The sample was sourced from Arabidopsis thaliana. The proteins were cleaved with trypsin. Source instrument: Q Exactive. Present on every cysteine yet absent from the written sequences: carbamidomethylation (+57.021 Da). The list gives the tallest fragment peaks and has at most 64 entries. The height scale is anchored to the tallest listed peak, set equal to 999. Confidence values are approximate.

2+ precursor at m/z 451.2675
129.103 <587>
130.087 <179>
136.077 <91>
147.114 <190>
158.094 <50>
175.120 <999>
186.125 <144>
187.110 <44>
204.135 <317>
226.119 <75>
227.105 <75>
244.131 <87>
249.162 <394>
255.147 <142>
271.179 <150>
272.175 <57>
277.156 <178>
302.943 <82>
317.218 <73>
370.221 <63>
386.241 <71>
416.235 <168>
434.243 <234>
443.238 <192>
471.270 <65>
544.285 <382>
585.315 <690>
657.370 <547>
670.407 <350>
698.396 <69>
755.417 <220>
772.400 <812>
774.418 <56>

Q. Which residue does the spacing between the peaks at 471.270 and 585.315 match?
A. The gap amounts to 114.045; the matching residue is asparagine (N) at residue mass 114.043.

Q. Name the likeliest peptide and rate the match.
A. RAAATNLGK (0.99)

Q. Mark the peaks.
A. y1-H2O+ 129.103 | y1-NH3+ 130.087 | y1+ 147.114 | y2-H2O+ 186.125 | y2-NH3+ 187.110 | y2+ 204.135 | int AAT-H2O 226.119 | int AAT 244.131 | y3+ 317.218 | b4+ 370.221 | b5+ 471.270 | b6+ 585.315 | b7+ 698.396 | b8+ 755.417

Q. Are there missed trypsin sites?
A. 1, on the C-terminal side of R1.